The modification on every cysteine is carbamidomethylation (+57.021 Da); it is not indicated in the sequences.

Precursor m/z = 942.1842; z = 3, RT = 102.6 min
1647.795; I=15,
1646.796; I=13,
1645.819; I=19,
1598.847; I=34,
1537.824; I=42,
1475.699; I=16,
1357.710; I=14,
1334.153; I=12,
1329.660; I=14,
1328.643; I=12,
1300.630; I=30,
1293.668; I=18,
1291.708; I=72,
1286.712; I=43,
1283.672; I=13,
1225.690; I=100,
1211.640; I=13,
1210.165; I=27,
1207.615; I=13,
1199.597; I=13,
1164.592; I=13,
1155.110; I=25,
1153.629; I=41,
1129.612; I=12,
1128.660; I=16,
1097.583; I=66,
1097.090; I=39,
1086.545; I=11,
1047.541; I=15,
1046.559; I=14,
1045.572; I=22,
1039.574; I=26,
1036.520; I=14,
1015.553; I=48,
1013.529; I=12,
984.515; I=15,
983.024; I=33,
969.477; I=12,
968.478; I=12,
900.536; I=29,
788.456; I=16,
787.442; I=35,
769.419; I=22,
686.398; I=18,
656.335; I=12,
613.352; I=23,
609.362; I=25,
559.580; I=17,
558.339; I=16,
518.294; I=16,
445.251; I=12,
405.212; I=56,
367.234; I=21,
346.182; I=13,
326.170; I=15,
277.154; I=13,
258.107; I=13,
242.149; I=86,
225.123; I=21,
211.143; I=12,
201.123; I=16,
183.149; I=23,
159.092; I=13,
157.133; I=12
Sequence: LQYLIDLGRVDPSQPIDLTQLVNGR selected as M+1
Confidence in the match: very likely
PTMs: none
Share of listed intensity explained: 64%
Protein: Large ribosomal subunit protein uL15m (MRPL15, Q9P015)
Protein positions: 101-125
Protein's organism: Homo sapiens
Stretches of unproven order: L1-Q2, G8-D11, P12-Q14, P15-I16, N23-R25
Ion assignments: 1225.690: y11, 242.149: b2, 1291.708: y23^2, 1097.583: y20^2 isotope, 405.212: b3, 1015.553: y9, 1286.712: b11, 1537.824: y14, 1153.629: y21^2, 1097.090: y20^2, 787.442: y7, 1598.847: b14, 983.024: y18^2, 900.536: y8, 1210.165: y22^2, 1039.574: y19^2, 183.149: internal-PI-CO, 613.352: y11^2, 769.419: y14^2, 225.123: b2-NH3, 686.398: y6, 558.339: y5, 518.294: b4, 326.170: internal-PID, 346.182: y3, 277.154: internal-YL, 445.251: y4, 211.143: internal-PI

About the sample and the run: The sample is from Homo sapiens. Proteins were subjected to digestion with trypsin. Tandem mass spectra were obtained by HCD.